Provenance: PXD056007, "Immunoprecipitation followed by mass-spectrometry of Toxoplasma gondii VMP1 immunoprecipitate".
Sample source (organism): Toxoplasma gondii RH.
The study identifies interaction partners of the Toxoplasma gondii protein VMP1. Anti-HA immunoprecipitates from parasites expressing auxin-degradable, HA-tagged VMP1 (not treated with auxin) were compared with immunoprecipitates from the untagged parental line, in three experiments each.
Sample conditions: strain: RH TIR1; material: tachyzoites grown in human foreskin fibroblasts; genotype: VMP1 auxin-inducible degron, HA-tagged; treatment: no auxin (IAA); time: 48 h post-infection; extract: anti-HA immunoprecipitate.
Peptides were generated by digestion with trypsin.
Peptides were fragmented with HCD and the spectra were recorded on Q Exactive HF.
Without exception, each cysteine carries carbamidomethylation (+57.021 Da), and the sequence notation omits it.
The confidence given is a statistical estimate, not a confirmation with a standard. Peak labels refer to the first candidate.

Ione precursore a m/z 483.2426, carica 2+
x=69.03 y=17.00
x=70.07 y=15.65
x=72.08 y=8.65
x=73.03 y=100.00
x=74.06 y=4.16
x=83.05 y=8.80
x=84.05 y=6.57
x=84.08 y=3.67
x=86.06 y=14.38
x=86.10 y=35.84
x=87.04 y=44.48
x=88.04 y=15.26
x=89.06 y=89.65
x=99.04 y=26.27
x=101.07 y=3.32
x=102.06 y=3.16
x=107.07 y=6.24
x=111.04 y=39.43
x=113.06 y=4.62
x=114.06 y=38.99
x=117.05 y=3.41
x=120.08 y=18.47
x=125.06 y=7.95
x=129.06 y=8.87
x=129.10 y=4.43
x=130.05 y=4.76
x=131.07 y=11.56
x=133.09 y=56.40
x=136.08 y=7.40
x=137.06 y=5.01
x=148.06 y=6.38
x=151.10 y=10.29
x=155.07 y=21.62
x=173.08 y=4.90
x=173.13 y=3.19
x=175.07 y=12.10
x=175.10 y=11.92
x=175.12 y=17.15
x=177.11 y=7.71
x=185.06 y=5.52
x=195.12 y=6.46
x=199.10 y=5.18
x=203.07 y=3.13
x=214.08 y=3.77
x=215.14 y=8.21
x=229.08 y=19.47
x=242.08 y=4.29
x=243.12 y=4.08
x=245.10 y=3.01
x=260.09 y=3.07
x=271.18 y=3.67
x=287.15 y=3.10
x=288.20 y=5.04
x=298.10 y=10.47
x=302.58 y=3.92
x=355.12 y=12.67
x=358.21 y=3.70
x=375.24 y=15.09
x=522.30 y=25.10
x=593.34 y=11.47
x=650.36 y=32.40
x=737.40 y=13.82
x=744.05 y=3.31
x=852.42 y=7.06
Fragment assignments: 86.06 (a1); 86.10 (Imm-L/I); 88.04 (Imm-D); 114.06 (b1); 120.08 (Imm-F); 175.12 (y1); 229.08 (b2); 242.08 (int DSG-H2O); 260.09 (int DSG); 271.18 (y2-NH3); 288.20 (y2); 298.10 (b3-H2O); 355.12 (b4-H2O); 358.21 (y3-NH3); 375.24 (y3); 522.30 (y4); 593.34 (y5); 650.36 (y6); 737.40 (y7); 852.42 (y8)
What it could be:
1. (+42.01)-ADSGAFSLR, probability 0.90
Elemental formula: C41H64N12O15
Bond coverage: 8 of 8
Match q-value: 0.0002
Neutral mass: 964.471 Da
Residues the ladder does not order: none